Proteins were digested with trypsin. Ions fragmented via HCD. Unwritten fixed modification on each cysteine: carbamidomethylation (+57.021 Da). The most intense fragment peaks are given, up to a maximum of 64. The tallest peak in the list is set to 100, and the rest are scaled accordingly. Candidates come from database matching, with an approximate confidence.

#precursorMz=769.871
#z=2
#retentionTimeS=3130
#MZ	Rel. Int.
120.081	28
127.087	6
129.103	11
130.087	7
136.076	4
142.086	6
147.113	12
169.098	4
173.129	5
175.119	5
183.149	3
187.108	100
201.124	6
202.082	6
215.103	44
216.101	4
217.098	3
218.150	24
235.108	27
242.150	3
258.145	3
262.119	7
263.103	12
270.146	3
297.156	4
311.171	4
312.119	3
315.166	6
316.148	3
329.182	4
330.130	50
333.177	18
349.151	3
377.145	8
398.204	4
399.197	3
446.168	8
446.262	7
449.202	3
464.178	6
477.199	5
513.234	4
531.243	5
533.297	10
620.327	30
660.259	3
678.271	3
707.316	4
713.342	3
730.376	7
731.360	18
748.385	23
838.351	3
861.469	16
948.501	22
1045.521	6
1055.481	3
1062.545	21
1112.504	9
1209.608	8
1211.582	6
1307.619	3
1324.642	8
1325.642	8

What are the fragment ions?
y1 +K = 147.113, y2 +A = 218.150, y3 +D = 333.177, y4 +I = 446.262, y5 +S = 533.297, y6 +S = 620.327, y7 +Q = 748.385, y8 +I = 861.469, y9 +S = 948.501, y10 +N = 1062.545, y11 +F = 1209.608, y12 +D = 1324.642, b2 +DV = 215.103, b3 +D = 330.130, b4 +F = 477.199, b6 +NS = 678.271, y1-H2O = 129.103, y1-NH3 = 130.087, y2-NH3 = 201.124, y3-H2O = 315.166, y3-NH3 = 316.148, y7-H2O = 730.376, y7-NH3 = 731.360, y10-NH3 = 1045.521, y12-NH3 = 1307.619, b3-H2O = 312.119, b6-H2O = 660.259, a2 = 187.108, a4 = 449.202, int NS = 202.082, int DF-CO = 235.108, int IQ = 242.150, int FN = 262.119, int DF = 263.103, int SIQ-H2O = 311.171, int SIQ = 329.182, int FNS = 349.151, int DFN = 377.145, int DFNS = 464.178, immonium F = 120.081, y12 isotope = 1325.642

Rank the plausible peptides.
{"DVDFNSIQSSIDAK": 0.99}

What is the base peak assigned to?
The ion a2 gives the peak at m/z 187.108; it corresponds to the first 2 residues (DV), charge 1+, minus CO.

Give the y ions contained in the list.
y1, y2, y3, y4, y5, y6, y7, y8, y9, y10, y11 and y12.

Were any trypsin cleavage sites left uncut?
No.